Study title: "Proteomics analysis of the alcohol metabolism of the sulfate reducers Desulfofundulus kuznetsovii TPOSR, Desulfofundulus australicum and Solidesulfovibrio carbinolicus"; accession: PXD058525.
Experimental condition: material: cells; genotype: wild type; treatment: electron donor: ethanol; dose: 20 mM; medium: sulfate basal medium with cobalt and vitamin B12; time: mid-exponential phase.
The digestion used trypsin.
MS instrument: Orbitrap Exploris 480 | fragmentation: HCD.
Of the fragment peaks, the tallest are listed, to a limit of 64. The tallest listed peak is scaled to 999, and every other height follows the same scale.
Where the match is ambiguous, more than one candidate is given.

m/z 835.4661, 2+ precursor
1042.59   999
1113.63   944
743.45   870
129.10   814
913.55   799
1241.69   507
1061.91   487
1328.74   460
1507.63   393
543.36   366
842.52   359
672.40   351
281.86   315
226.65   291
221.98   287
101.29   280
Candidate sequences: {"LDLSQAEAVAELIAAR": "very high, 99%"}
Formula: C72H124N20O25 | Intensity explained: 66% | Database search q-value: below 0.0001 | Measured neutral mass: 1668.918 Da | Order taken from the database: L1-L3, L12-R16
Labelled peaks:
1042.59 → y10
1113.63 → y11
743.45 → y7
913.55 → y9
1241.69 → y12
1328.74 → y13
543.36 → y5
842.52 → y8
672.40 → y6